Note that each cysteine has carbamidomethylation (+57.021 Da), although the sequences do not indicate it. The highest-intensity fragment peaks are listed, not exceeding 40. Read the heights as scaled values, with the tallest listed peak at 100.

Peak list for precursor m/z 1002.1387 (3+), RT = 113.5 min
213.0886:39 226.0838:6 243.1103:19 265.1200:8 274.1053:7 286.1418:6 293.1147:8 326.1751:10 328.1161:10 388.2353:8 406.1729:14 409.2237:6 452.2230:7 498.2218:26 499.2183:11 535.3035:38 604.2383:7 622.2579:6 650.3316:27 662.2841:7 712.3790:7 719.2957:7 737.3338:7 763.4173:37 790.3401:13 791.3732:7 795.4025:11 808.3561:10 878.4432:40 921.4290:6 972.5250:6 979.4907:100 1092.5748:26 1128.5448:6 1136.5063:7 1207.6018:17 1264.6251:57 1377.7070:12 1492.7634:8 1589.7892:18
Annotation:
213.0886 internal DP
265.1200 internal EY-CO
274.1053 internal SAD
286.1418 internal DLG
293.1147 internal EY
326.1751 internal PDL
328.1161 internal DPD
388.2353 y3
498.2218 internal PDLGD
499.2183 b6-H2O
535.3035 y4
650.3316 y5
662.2841 b7-H2O
719.2957 b8-H2O
763.4173 y6
790.3401 b9-H2O
795.4025 y14++
808.3561 b9
878.4432 y7
921.4290 b10
979.4907 y8
1092.5748 y9
1207.6018 y10
1264.6251 y11
1377.7070 y12
1589.7892 y14
Hits:
1) SVSADGYGAIEYSDPDLGDITDLDFNVR, strong, 90%
Modified residues: none | Calculated monoisotopic mass: 3003.3622 Da | Share of listed intensity explained: 83%

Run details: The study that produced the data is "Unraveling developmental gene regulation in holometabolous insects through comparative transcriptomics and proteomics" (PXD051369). Biological source: Bombyx mori. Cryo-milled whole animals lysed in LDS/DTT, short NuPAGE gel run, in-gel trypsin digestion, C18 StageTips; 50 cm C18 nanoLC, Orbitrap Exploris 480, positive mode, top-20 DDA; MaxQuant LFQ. Experimental condition: material: whole animal; time: egg, freshly laid (white); stage: egg. Digestion was done with trypsin. Note that the data were acquired on Orbitrap Exploris 480 with HCD fragmentation.